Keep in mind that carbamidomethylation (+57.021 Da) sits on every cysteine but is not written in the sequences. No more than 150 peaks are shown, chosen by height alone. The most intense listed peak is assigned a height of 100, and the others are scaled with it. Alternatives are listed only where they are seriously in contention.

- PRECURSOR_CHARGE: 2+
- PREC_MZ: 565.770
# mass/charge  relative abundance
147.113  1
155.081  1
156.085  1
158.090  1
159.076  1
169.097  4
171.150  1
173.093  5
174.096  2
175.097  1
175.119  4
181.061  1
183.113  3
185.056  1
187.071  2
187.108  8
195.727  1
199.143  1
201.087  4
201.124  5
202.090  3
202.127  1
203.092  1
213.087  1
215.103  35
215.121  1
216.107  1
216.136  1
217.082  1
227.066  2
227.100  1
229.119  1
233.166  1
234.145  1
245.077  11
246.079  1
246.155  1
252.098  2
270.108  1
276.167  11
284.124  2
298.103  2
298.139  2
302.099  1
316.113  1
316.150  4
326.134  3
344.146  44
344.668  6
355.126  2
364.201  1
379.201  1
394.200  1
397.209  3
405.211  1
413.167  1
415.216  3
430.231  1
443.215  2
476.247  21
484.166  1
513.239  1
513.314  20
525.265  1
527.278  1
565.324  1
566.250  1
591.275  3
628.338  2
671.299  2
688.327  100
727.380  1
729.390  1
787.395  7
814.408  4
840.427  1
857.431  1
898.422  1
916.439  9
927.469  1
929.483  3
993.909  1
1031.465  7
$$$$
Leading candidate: VDEVPDAETR
Probability: 99%
Mods: none
Formula: C46H75N13O20
Calculated mass: 1129.5251 Da
Share of listed intensity explained: 83%
Order not fixed by the main ion series: none
What each peak is:
688.33 y6
344.15 b3
215.10 b2
476.25 y4
276.17 y2
245.08 int DE
916.44 y8
187.11 a2
1031.47 y9
787.40 y7
344.67 y6++
201.12 int EV-CO
173.09 int AE-CO
316.15 a3
201.09 int AE
175.12 y1
415.22 a4
591.28 y5
326.13 b3-H2O
671.30 y6-NH3
284.12 int PDA
187.07 int DA
227.07 int DE-H2O
443.22 b4
298.10 int DAE-H2O
174.10 int AE-CO M+1
216.11 b2 M+1
413.17 int PDAE
213.09 int PD
159.08 int DA-CO
898.42 y8-H2O
229.12 int EV
405.21 y3
316.11 int DAE
217.08 int DE-CO
394.20 y7++
246.08 int DE M+1
202.13 int EV-CO M+1
158.09 y1-NH3

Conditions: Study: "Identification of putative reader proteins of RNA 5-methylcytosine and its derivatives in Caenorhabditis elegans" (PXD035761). In terms of species, the sample is from Caenorhabditis elegans. Conditions of this sample: material: whole worm lysate, RNA bait pulldown; time: gravid adult; medium: NGM plates with E. coli HB101. Proteins were digested with trypsin. The data come from Q Exactive. Where isotope peaks gave a fragment's charge, it was converted to its singly charged m/z.